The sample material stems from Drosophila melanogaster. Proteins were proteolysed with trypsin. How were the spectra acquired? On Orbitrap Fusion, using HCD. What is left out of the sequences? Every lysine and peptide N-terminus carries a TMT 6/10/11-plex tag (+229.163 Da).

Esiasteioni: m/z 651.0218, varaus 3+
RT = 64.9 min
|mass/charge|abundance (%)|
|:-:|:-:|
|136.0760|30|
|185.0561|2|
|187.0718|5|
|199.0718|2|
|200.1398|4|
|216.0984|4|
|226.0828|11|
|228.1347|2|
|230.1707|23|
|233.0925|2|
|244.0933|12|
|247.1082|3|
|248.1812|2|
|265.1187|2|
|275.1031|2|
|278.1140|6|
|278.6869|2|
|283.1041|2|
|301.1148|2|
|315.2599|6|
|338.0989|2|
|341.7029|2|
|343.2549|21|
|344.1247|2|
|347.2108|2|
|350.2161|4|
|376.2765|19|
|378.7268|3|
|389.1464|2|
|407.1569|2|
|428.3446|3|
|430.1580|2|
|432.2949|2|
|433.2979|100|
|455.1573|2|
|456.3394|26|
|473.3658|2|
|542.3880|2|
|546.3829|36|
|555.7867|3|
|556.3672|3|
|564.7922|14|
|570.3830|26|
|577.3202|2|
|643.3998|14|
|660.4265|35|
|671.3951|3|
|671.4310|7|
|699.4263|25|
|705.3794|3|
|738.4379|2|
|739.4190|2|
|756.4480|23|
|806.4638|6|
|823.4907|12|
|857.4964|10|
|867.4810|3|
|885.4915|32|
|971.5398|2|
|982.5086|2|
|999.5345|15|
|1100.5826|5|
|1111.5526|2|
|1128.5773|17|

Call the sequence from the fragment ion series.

At charge 3+, a precursor m/z of 651.0218 gives a neutral mass of 1950.044 Da.

y series, read from the C-terminus, beginning at water plus a proton (19.018):
y1 376.2765: +357.2587 = K(+229.16)
y2 433.2979: +57.0214 = G
y3 546.3829: +113.0850 = L/I
y4 660.4265: +114.0436 = N
y5 823.4907: +163.0642 = Y
MH+ minus the last y ion: 1127.56 = a stretch that the mass alone does not identify

Take a proton (1.007) as the start and read the b series from the N-terminus:
b1 343.2549: +342.2476 = L/I with the terminal +229.16
b2 456.3394: +113.0845 = L/I
b3 570.3830: +114.0436 = N
b4 699.4263: +129.0433 = E
b5 756.4480: +57.0217 = G
b6 885.4915: +129.0435 = E
b7 999.5345: +114.0430 = N
b8 1128.5773: +129.0428 = E

We match the spectrum to LINEGENEYNLGK, calculated mass 1950.046 Da. The steps do not tell L from I, so the letters chosen there are not shown by the ladders.

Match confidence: 0.99
Annotation: 376.2765 y1 +K, 433.2979 y2 +G, 546.3829 y3 +L, 660.4265 y4 +N, 823.4907 y5 +Y, 343.2549 b1 +L, 456.3394 b2 +I, 570.3830 b3 +N, 699.4263 b4 +E, 756.4480 b5 +G, 885.4915 b6 +E, 999.5345 b7 +N, 1128.5773 b8 +E, 643.3998 y4-NH3, 806.4638 y5-NH3, 738.4379 b5-H2O, 739.4190 b5-NH3, 867.4810 b6-H2O, 982.5086 b7-NH3, 1111.5526 b8-NH3, 315.2599 a1, 428.3446 a2, 542.3880 a3, 671.4310 a4, 857.4964 a6, 971.5398 a7, 1100.5826 a8, 187.0718 internal-EG, 200.1398 internal-IN-CO, 216.0984 internal-NE-CO, 226.0828 internal-NE-H2O, 228.1347 internal-IN, 244.0933 internal-NE, 278.1140 internal-YN, 283.1041 internal-NEG-H2O, 301.1148 internal-NEG, 389.1464 internal-NEY-H2O, 407.1569 internal-NEY, 430.1580 internal-NEGE, 136.0760 immonium Y, 230.1707 tag ion